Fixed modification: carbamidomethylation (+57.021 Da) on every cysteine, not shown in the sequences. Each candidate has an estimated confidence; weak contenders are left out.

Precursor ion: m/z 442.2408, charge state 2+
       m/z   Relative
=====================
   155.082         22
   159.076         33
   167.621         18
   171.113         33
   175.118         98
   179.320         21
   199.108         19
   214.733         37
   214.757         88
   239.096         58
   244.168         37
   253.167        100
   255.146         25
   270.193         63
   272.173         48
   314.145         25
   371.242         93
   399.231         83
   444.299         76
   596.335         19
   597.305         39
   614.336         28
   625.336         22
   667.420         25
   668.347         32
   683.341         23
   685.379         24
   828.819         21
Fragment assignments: 175.118 is y(1); 272.173 is y(2); 614.336 is y(5); 685.379 is y(6); 199.108 is b(2); 255.146 is y(2)-NH3; 596.335 is y(5)-H2O; 597.305 is y(5)-NH3; 668.347 is y(6)-NH3; 171.113 is a(2)
Leading candidate: TPAGERPR
Match probability: 98%
Modified residues: none
Calculated monoisotopic mass: 882.4672 Da
Matched intensity: 30%
Backbone bonds with an ion: 4 of 7
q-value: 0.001
From protein: N5-carboxyaminoimidazole ribonucleotide mutase (purE, P9WHM1)
Location: 2-9
Precursor neutral mass: 882.467 Da

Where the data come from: Sample: Mycobacterium tuberculosis. Cells grown statically in Middlebrook 7H9 with OADC, bead-beating lysis, SDS/DTT, 1D SDS-PAGE, in-gel trypsin digestion (fractionated or total load), C18 cleanup; nano-LC C18 with Q Exactive HF, data-dependent top-25 HCD. Conditions of this sample: material: cells; medium: Middlebrook 7H9 with OADC; extract: whole-cell lysate, in-gel trypsin digest. Enzyme: trypsin.